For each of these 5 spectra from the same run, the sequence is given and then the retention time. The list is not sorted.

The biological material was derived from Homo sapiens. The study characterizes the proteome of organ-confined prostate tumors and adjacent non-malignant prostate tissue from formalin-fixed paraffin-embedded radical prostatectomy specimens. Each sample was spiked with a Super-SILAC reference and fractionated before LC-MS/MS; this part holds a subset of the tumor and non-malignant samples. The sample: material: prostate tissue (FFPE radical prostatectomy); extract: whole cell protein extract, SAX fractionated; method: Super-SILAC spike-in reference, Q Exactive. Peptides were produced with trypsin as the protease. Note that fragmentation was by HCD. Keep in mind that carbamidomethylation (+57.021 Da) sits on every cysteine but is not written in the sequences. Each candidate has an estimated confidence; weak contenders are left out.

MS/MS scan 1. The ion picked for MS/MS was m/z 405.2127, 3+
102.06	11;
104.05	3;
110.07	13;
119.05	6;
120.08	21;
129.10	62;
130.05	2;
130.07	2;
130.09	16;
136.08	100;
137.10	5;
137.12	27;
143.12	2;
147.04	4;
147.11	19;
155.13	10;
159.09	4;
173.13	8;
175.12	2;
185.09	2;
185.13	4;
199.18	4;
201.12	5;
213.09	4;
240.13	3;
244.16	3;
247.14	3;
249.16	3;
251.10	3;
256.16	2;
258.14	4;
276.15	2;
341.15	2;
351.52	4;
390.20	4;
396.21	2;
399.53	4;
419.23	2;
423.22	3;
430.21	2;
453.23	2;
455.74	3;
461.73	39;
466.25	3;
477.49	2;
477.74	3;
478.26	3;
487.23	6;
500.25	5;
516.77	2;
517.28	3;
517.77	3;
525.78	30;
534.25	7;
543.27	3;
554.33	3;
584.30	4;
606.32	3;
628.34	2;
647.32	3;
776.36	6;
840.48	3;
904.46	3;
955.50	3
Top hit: YKLRDDFEK
Probability correct: 0.99
Close rivals: none
Assignments:
imm. Y: 136.08
y1-H2O: 129.10
y7 2+: 461.73
y8 2+: 525.78
imm. F: 120.08
y1: 147.11
y1-NH3: 130.09
imm. E: 102.06
b8 2+: 534.25
internal LRDD: 500.25
precursor-NH3 3+: 399.53
y2-H2O: 258.14
y7-H2O: 904.46
y3: 423.22
y8-H2O 2+: 516.77
y7-NH3 2+: 453.23
y2: 276.15
b6 2+: 396.21
y2-NH3 2+: 130.07
RT: 64.9 min

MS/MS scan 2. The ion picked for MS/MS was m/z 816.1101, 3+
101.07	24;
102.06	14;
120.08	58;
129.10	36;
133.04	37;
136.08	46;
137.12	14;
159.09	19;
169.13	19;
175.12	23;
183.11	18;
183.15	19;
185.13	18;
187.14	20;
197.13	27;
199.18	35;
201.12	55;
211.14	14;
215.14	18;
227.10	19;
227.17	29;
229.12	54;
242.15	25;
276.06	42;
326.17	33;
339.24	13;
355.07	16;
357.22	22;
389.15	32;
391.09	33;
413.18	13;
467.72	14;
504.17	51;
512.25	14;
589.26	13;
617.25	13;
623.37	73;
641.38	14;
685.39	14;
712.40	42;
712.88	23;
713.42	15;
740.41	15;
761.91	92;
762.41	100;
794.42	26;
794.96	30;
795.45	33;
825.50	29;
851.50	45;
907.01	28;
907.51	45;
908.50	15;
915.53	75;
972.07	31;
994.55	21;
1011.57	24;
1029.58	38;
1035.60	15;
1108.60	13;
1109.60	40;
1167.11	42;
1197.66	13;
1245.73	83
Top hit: IDCDIQLETIPLKLSQLQYR
Probability correct: 0.99
Close rivals: none
Assignments:
y10: 1245.73
y15 2+: 915.53
y10 2+: 623.37
a2: 201.12
b2: 229.12
b4: 504.17
imm. Y: 136.08
y7: 907.51
y14 2+: 851.50
y19 2+: 1167.11
internal DC: 276.06
y18 2+: 1109.60
y17 2+: 1029.58
imm. C(cam): 133.04
y13 2+ isotope: 795.45
internal DCD: 391.09
b3: 389.15
y16 2+: 972.07
y13 2+: 794.96
y15-NH3 2+: 907.01
internal TI-H2O: 197.13
y6: 794.42
internal IQ: 242.15
imm. Q: 101.07
y1: 175.12
internal TI-CO: 187.14
internal IP-CO: 183.15
internal TI: 215.14
y8: 1035.60
imm. E: 102.06
internal IP: 211.14
internal PLK: 339.24
b5: 617.25
a5: 589.26
RT: 184.7 min

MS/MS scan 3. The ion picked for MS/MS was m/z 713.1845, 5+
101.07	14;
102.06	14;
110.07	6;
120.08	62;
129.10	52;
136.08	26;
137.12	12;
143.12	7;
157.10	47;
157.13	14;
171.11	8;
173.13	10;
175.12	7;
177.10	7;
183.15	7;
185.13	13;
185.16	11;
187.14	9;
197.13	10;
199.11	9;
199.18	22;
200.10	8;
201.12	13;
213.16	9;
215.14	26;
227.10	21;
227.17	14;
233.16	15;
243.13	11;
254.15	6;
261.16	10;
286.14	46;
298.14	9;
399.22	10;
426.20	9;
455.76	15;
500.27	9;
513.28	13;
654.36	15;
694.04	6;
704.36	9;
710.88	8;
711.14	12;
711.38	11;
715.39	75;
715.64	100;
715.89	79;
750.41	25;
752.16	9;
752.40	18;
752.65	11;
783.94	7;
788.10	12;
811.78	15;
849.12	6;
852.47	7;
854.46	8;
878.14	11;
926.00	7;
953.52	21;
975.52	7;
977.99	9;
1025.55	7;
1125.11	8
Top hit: GVEITGFPEAQALGLEVFHAGTALKN(deam)GKVVTHGGR
Probability correct: 0.99
Close rivals: none
Assignments:
imm. F: 120.08
a2: 129.10
b2: 157.10
b3: 286.14
y22 3+: 750.41
y28 3+: 953.52
y24 3+: 811.78
y9 2+: 455.76
imm. Q: 101.07
imm. E: 102.06
y10 2+: 513.28
y23 3+: 788.10
y26 3+: 878.14
b4: 399.22
b5: 500.27
internal PEA: 298.14
internal PEAQ: 426.20
b7: 704.36
y25 3+: 854.46
y22 2+: 1125.11
y17 2+: 852.47
y18 2+: 926.00
y16 2+: 783.94
y10: 1025.55
y1: 175.12
imm. H: 110.07
RT: 174.4 min

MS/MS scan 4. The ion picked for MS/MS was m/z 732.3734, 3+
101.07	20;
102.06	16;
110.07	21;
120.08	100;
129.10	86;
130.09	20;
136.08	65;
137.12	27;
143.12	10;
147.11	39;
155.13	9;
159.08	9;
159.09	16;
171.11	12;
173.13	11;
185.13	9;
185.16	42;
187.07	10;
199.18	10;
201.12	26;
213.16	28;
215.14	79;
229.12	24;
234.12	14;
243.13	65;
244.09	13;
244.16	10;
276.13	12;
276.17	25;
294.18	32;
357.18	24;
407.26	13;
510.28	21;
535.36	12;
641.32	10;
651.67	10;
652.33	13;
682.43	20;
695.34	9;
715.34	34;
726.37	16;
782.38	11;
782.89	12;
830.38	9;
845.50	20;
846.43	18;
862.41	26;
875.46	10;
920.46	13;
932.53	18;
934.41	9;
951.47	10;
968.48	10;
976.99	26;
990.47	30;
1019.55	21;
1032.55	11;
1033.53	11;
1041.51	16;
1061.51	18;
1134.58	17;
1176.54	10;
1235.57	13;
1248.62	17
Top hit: IENFKSGVDADSSYFKIFK
Probability correct: 0.99
Close rivals: none
Assignments:
imm. F: 120.08
y1-H2O: 129.10
a2: 215.14
imm. Y: 136.08
b2: 243.13
y1: 147.11
y2: 294.18
b9: 990.47
y17 2+: 976.99
y2-H2O: 276.17
b3: 357.18
y8: 1019.55
y8 2+: 510.28
y5: 682.43
y6: 845.50
y1-NH3: 130.09
y7: 932.53
y15 2+: 846.43
y9: 1134.58
imm. E: 102.06
precursor-H2O 3+: 726.37
y18 2+: 1041.51
y3: 407.26
internal EN: 244.09
y4: 535.36
y14 2+ isotope: 782.89
y14 2+: 782.38
b8: 875.46
b11: 1176.54
y17-NH3 2+: 968.48
b17 2+: 951.47
y17 3+: 651.67
internal DA: 187.07
internal DA-CO: 159.08
RT: 138.7 min

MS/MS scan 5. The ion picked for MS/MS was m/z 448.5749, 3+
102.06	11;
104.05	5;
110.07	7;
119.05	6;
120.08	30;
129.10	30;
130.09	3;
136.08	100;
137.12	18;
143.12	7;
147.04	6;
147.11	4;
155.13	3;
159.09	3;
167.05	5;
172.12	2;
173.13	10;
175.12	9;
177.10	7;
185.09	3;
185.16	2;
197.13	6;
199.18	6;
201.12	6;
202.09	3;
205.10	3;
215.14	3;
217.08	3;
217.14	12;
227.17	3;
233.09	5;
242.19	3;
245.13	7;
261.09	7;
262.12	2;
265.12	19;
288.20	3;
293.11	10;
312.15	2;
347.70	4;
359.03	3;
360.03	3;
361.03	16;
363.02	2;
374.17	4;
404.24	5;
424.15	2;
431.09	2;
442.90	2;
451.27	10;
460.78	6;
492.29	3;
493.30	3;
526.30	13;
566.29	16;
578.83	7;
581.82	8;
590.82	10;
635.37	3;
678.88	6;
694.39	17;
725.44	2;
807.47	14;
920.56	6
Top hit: YEMLLKDYLR
Probability correct: 0.99
Close rivals: none
Assignments:
imm. Y: 136.08
a2: 265.12
y5: 694.39
y4: 566.29
y6: 807.47
y8 2+: 526.30
internal ML-CO: 217.14
imm. E: 102.06
b2: 293.11
y9 2+: 590.82
y3: 451.27
y1: 175.12
y9-H2O 2+: 581.82
internal EM: 261.09
internal ML: 245.13
y7 2+: 460.78
internal LL-CO: 199.18
y7: 920.56
y6 2+: 404.24
internal EM-CO: 233.09
imm. M: 104.05
y5 2+: 347.70
internal EML: 374.17
internal LK: 242.19
y2: 288.20
internal LL: 227.17
b3: 424.15
precursor-NH3 3+: 442.90
RT: 135.0 min